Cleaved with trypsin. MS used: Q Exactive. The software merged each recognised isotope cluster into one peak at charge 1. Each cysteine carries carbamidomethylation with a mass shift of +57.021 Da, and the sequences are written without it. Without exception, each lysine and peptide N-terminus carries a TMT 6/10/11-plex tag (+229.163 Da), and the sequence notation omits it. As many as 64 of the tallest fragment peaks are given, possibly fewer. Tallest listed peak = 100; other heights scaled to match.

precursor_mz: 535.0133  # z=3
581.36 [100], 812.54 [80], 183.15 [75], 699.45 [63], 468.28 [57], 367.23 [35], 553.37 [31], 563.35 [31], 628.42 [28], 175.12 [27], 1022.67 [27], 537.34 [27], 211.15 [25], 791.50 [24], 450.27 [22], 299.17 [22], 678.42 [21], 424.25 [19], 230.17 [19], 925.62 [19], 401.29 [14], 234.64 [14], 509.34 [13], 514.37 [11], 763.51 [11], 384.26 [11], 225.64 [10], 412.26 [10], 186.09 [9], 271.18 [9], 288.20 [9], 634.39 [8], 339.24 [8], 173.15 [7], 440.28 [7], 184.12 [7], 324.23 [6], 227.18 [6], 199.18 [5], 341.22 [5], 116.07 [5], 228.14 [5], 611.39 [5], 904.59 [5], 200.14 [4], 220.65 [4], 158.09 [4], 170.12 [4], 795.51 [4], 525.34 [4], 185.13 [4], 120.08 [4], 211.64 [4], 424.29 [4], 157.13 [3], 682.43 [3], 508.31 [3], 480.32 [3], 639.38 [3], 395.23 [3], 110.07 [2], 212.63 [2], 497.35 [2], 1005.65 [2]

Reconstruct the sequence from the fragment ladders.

The 3+ precursor ion, m/z 535.0133, has neutral mass 1602.018 Da.

y-ion ladder, read starting at the C-terminus, from H2O plus a proton (19.018):
y1 175.12: +156.10 = R
y2 288.20: +113.08 = L/I
y3 401.29: +113.09 = L/I
y4 514.37: +113.08 = L/I
y5 628.42: +114.05 = N
y6 699.45: +71.03 = A
y7 812.54: +113.09 = L/I
y8 925.62: +113.08 = L/I
y9 1022.67: +97.05 = P
From the final y ion to the full peptide (MH+): 580.36 = an unresolved gap

The b series goes from the N-terminus, and its starting value is a proton (1.007):
b1 367.23: +366.22 = H with the terminal +229.16
b2 468.28: +101.05 = T
b3 581.36: +113.08 = L/I
b4 678.42: +97.06 = P
b5 791.50: +113.08 = L/I
b6 904.59: +113.09 = L/I

The peptide matched here is HTLPILANLLIR; its mass is calculated as 1602.018 Da. Telling L from I takes more than these masses.

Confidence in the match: 99%
Peak identities:
m/z 110.07: immonium H
m/z 157.13: int. LA-CO
m/z 158.09: y1-NH3
m/z 175.12: y1
m/z 183.15: int. LP-CO
m/z 184.12: b1++
m/z 185.13: int. LA
m/z 186.09: int. AN
m/z 199.18: int. IL-CO
m/z 200.14: int. NL-CO
m/z 211.15: int. LP
m/z 225.64: b2-H2O++
m/z 227.18: int. IL
m/z 228.14: int. NL
m/z 230.17: whole tag
m/z 234.64: b2++
m/z 271.18: y2-NH3
m/z 288.20: y2
m/z 299.17: int. LAN
m/z 324.23: int. LPI
m/z 339.24: a1
m/z 341.22: int. NLL
m/z 367.23: b1
m/z 384.26: y3-NH3
m/z 401.29: y3
m/z 412.26: int. ILAN
m/z 440.28: a2
m/z 450.27: b2-H2O
m/z 468.28: b2
m/z 497.35: y4-NH3
m/z 514.37: y4
m/z 553.37: a3
m/z 563.35: b3-H2O
m/z 581.36: b3
m/z 611.39: y5-NH3
m/z 628.42: y5
m/z 678.42: b4
m/z 682.43: y6-NH3
m/z 699.45: y6
m/z 763.51: a5
m/z 791.50: b5
m/z 795.51: y7-NH3
m/z 812.54: y7
m/z 904.59: b6
m/z 925.62: y8
m/z 1005.65: y9-NH3
m/z 1022.67: y9